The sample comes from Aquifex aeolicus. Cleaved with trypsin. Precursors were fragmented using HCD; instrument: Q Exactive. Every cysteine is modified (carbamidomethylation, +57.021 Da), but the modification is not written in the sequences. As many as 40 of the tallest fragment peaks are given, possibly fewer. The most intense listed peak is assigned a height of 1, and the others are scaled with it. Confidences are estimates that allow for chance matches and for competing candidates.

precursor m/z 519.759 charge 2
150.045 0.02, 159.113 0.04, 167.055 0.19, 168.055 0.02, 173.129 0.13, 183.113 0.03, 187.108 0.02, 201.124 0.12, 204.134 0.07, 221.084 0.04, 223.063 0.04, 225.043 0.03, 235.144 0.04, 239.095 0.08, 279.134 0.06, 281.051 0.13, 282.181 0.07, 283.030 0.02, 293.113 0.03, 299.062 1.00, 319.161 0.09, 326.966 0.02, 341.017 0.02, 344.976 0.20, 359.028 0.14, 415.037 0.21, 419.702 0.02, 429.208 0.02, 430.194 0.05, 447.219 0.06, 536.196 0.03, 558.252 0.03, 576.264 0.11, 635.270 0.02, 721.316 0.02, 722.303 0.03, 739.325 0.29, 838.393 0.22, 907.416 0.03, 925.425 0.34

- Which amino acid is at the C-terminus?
  K, lysine.

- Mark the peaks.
  925.425: y8; 739.325: y6; 838.393: y7; 173.129: a2; 201.124: b2; 576.264: y5; 319.161: y3; 204.134: y2; 282.181: b3-H2O; 447.219: y4; 430.194: y4-NH3; 907.416: y8-H2O; 722.303: y6-NH3; 558.252: y5-H2O; 536.196: int(YEQD); 183.113: b2-H2O; 293.113: int(YE); 429.208: y4-H2O; 187.108: y2-NH3; 721.316: y6-H2O; 419.702: y7²⁺

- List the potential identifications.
  ISVYEQDGK
Certainty: high

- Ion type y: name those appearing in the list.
  y2, y3, y4, y5, y6, y7 and y8.